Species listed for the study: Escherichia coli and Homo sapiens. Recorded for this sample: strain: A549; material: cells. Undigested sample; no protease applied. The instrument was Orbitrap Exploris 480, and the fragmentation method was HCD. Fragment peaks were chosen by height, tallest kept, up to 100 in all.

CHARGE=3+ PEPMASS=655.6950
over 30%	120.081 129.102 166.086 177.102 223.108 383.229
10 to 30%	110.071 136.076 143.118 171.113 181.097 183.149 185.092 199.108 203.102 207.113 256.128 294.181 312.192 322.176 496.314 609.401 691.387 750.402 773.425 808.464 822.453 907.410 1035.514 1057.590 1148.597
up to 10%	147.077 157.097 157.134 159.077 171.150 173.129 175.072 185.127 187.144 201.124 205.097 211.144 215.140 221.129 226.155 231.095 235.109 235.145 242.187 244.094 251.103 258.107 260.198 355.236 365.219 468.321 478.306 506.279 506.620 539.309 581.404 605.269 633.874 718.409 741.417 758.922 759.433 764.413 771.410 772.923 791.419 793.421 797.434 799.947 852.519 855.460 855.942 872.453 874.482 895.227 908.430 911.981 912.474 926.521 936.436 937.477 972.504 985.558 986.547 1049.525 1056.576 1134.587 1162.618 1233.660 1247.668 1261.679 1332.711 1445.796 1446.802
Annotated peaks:
166.09 y1 +F
223.11 y2 +G
322.18 y3 +V
199.11 b2 +PT
312.19 b3 +L
383.23 b4 +A
496.31 b5 +L
609.40 b6 +L
852.52 b8 +KD
633.87 b12²⁺
691.39 b13²⁺ +D
772.92 b14²⁺ +Y
822.45 b15²⁺ +V
205.10 y2-H2O
181.10 b2-H2O
294.18 b3-H2O
365.22 b4-H2O
478.31 b5-H2O
764.41 b14-NH3²⁺
171.11 a2
355.24 a4
468.32 a5
581.40 a6
129.10 VG-CO internal
157.10 VG internal
157.13 LA-CO internal
185.13 LA internal
187.14 TL-CO internal
215.14 TL internal
242.19 LK internal
244.09 QD internal
120.08 Imm-F
136.08 Imm-Y
773.43 b14²⁺+i
Interpretation: PTLALLKDGKTQDYVVGF
Posterior probability: 0.99
Theoretical neutral mass: 1964.0619 Da
Intensity explained: 58%
Backbone bonds with an ion: 12 of 17
Order not shown by the fragments: P1-T2, K7-D8, G9-Q12